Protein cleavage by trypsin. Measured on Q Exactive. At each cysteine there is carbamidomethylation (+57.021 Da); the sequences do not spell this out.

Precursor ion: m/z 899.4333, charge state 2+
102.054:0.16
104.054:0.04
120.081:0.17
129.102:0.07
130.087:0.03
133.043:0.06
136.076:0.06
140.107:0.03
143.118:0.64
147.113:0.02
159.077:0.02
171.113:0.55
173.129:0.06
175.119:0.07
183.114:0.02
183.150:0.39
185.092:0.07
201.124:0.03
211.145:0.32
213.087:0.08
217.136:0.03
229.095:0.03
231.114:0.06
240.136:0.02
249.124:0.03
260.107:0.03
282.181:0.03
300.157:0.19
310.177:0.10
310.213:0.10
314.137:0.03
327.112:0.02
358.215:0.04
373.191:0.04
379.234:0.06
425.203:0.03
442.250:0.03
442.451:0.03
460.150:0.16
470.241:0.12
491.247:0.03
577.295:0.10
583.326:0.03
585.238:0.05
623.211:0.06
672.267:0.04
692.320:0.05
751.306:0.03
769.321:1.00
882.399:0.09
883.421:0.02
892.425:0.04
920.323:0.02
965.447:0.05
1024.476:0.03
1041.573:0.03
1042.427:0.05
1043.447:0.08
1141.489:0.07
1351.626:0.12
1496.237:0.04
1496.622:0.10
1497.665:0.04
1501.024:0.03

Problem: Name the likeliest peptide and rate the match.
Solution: GLEFPIVCIPSCDYK
Reliability: 99%

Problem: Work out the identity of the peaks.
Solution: 147.113 (y1) | 310.177 (y2) | 425.203 (y3) | 585.238 (y4) | 672.267 (y5) | 769.321 (y6) | 882.399 (y7) | 1042.427 (y8) | 1141.489 (y9) | 1351.626 (y11) | 171.113 (b2) | 300.157 (b3) | 129.102 (y1-18) | 130.087 (y1-17) | 751.306 (y6-18) | 143.118 (a2) | 183.150 (PI-28 internal) | 185.092 (PS internal) | 211.145 (PI internal) | 260.107 (VC internal) | 310.213 (PIV internal) | 358.215 (FPI internal) | 373.191 (IVC internal) | 460.150 (PSCD internal) | 470.241 (PIVC internal) | 583.326 (PIVCI internal) | 623.211 (PSCDY internal) | 102.054 (immonium E) | 120.081 (immonium F) | 133.043 (immonium C(cam)) | 136.076 (immonium Y)

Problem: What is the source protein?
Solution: DNA 3'-5' helicase (FUT82_04030, A0AAE6IS36, Treponema phagedenis), residues 780 to 794 (not unique: other genes encoding it, 1).

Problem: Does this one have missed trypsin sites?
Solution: No site was missed.

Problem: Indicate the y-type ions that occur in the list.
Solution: y1, y2, y3, y4, y5, y6, y7, y8, y9 and y11.